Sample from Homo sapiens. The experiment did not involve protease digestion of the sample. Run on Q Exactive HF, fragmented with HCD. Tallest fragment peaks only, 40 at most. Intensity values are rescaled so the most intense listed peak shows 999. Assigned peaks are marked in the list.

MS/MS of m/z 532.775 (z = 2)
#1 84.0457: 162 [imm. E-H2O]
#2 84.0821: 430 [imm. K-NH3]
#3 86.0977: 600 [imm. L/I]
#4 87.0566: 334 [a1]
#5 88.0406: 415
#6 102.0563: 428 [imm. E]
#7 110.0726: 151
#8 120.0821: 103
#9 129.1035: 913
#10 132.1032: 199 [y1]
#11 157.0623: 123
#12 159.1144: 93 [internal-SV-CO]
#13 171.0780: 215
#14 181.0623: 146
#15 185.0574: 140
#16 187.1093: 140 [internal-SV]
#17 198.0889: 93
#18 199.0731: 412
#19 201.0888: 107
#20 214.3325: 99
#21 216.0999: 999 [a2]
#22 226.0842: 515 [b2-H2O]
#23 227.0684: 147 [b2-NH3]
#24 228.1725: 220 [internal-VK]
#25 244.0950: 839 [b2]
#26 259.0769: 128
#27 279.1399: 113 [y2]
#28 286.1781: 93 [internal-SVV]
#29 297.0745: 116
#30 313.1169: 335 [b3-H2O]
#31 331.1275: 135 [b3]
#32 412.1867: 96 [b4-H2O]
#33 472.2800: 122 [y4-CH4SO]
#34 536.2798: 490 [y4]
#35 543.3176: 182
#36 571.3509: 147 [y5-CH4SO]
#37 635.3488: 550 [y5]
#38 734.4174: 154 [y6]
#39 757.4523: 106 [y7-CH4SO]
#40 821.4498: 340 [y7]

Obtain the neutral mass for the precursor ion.
In daltons, 1063.535, from (m/z − 1.00728) × 2.

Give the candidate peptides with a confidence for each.
NESVVKEM[+15.9949]L (prob. 0.99)

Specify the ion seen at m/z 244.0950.
At m/z 244.0950: b2, corresponding to the first 2 residues (NE), charge 1+.